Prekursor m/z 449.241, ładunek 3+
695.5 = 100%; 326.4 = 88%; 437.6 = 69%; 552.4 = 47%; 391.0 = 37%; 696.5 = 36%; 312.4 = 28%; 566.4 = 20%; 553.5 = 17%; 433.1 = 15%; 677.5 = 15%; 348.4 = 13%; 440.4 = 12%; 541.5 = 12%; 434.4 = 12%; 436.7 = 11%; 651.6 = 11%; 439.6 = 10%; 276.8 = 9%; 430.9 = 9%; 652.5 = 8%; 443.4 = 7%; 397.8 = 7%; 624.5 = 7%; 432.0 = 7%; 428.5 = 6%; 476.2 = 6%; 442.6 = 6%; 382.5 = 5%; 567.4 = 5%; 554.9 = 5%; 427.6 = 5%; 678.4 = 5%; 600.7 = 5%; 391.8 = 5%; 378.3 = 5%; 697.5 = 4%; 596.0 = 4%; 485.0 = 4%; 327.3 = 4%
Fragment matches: {"b5²⁺": 276.8, "b6²⁺": 326.4, "y7²⁺": 348.4, "y4": 378.3, "b7²⁺": 391.0, "y8²⁺": 397.8, "b8²⁺": 434.4, "b4": 439.6, "b9²⁺": 485.0, "b5": 552.4, "b5 13C": 553.5, "y6": 566.4, "y6 13C": 567.4, "b12²⁺": 600.7, "b6": 651.6, "y7-H2O": 677.5, "y7-H2O 13C": 678.4, "y7": 695.5, "y7 13C": 696.5}
Ranked matches: {"ARPNLVESTSGSK": 0.99}
Modified residues: none
Chemical formula: C55H96N18O21
Share of listed intensity explained: 65%
Backbone bonds with an ion: 7 of 12
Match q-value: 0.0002
Order not fixed by the main ion series: A1-N4, S10-S12

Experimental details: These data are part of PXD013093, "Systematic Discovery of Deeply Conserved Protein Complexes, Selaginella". Organism(s): Selaginella moellendorffii. The sample: run type: fraction series; material: green tissue; extract: native protein extract, size exclusion chromatography; fraction: SEC fraction 12. Peptides were produced with trypsin as the protease. Measurements were performed with Orbitrap Fusion Lumos as the instrument. Fragment m/z values are accurate only to about 0.5.